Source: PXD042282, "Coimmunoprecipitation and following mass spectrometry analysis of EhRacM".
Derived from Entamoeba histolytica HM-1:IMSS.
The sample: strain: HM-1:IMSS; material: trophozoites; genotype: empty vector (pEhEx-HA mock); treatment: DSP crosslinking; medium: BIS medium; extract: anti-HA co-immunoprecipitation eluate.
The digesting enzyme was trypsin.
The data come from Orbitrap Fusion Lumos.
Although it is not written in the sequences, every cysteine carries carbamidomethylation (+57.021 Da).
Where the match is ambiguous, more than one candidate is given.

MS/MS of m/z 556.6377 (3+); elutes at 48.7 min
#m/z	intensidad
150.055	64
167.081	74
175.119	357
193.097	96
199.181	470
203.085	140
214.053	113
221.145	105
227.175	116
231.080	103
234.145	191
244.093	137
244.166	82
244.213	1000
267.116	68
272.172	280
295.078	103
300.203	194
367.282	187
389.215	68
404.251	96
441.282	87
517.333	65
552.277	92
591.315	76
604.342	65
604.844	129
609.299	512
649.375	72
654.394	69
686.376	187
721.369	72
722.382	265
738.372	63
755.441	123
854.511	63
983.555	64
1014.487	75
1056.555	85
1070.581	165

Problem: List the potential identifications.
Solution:
#1 LLDQQSEVTHIAVSK [firm, 99%]

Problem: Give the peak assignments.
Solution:
- a2, 199.18
- b2, 227.18
- y2, 234.15
- y4, 404.25
- y5, 517.33
- y11-NH3++, 591.32
- y6, 654.39
- y13++, 721.37
- y7, 755.44
- y8, 854.51
- y9, 983.56
- y10, 1070.58

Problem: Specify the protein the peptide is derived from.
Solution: Elongator complex protein 2 (EHI_111020, C4M5I3), residues 501 to 515.